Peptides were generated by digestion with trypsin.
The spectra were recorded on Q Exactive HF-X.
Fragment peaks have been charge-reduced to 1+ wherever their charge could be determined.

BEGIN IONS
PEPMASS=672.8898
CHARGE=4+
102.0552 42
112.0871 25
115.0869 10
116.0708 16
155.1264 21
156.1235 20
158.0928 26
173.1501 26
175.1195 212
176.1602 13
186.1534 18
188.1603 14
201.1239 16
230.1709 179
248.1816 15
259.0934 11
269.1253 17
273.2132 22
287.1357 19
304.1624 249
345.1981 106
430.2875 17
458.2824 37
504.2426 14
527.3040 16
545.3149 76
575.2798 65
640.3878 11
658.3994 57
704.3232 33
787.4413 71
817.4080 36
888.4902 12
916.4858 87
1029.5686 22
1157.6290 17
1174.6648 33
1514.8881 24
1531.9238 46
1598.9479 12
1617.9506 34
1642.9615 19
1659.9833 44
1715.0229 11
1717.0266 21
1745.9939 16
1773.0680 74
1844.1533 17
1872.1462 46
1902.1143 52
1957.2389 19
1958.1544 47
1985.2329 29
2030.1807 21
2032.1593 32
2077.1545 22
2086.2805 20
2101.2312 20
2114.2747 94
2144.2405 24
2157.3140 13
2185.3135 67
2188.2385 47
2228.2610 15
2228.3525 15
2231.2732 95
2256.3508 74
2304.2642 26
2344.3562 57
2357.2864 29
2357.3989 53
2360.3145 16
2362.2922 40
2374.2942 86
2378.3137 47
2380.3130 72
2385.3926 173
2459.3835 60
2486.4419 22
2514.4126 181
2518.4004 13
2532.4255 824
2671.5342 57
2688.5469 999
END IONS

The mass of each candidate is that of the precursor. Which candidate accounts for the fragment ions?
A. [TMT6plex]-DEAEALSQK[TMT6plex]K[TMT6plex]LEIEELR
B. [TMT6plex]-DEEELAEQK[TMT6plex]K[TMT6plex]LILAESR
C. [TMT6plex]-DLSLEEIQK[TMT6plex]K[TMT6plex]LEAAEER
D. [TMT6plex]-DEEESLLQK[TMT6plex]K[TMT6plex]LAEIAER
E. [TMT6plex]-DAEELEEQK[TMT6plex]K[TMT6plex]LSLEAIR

[TMT6plex]-DLSLEEIQK[TMT6plex]K[TMT6plex]LEAAEER, choice C.

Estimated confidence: confident, 99%
Marked peaks: 102.0552 (imm(E)); 112.0871 (imm(R-NH3)); 158.0928 (y1-NH3); 175.1195 (y1); 201.1239 (int. LS); 230.1709 (intact tag); 259.0934 (int. EE); 287.1357 (y2-NH3); 304.1624 (y2); 345.1981 (b1); 430.2875 (a2); 458.2824 (b2); 504.2426 (y4); 527.3040 (b3-H2O); 545.3149 (b3); 575.2798 (y5); 640.3878 (b4-H2O); 658.3994 (b4); 704.3232 (y6); 787.4413 (b5); 817.4080 (y7); 888.4902 (a6); 916.4858 (b6); 1029.5686 (b7); 1157.6290 (b8); 1174.6648 (y8); 1514.8881 (b9); 1531.9238 (y9); 1642.9615 (y10-NH3); 1659.9833 (y10); 1773.0680 (y11); 1844.1533 (a10); 1872.1462 (b10); 1902.1143 (y12); 1957.2389 (a11); 1985.2329 (b11); 2086.2805 (a12); 2114.2747 (b12); 2144.2405 (y14); 2157.3140 (a13); 2185.3135 (b13); 2228.3525 (a14); 2231.2732 (y15); 2256.3508 (b14); 2344.3562 (y16); 2357.3989 (a15); 2385.3926 (b15); 2688.5469 (prec)